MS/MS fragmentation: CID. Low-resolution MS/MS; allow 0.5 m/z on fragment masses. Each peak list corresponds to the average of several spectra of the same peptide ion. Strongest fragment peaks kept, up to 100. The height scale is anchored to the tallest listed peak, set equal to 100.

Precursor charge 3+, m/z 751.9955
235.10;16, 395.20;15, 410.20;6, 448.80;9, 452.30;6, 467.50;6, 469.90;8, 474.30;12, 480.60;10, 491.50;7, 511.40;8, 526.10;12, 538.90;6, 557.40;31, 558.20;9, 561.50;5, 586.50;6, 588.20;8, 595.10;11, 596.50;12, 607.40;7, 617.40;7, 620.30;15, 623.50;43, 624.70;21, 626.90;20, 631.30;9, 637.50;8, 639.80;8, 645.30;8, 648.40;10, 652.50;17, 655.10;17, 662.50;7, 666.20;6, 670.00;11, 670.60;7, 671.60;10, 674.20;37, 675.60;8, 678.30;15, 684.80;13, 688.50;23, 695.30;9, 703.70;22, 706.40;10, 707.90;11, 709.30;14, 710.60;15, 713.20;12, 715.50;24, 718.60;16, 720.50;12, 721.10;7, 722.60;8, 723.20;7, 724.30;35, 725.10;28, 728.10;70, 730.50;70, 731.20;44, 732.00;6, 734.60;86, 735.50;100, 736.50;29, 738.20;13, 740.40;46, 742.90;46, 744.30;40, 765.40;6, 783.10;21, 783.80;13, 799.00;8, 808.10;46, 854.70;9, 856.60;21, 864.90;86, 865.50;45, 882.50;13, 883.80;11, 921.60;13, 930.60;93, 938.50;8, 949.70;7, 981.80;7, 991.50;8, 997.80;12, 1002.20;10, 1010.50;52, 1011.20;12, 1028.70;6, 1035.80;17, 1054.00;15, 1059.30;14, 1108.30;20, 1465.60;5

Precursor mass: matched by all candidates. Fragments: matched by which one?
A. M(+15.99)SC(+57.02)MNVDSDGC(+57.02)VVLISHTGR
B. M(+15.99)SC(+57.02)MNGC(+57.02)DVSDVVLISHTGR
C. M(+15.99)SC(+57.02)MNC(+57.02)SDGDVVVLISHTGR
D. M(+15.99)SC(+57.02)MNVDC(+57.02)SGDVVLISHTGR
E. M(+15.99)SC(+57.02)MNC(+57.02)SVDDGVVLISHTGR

Chosen: C (M(+15.99)SC(+57.02)MNC(+57.02)SDGDVVVLISHTGR). Tally of matched b and y ions: 17 for A, 16 for B, 21 for C, 17 for D and 18 for E.

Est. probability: 0.99
Marked peaks: [(557.40, "y5"), (670.60, "y6"), (882.50, "y8"), (981.80, "y9"), (491.50, "y9^2"), (626.90, "y12^2"), (684.80, "y13^2"), (728.10, "y14^2"), (808.10, "y15^2"), (864.90, "y16^2"), (930.60, "y17^2"), (1010.50, "y18^2"), (674.20, "y18^3"), (1054.00, "y19^2"), (235.10, "b2"), (395.20, "b3"), (526.10, "b4"), (1002.20, "b8"), (1059.30, "b9"), (637.50, "b11^2"), (452.30, "y4-18"), (765.40, "y7-18"), (675.60, "y13-18^2"), (799.00, "y15-18^2"), (921.60, "y17-18^2")]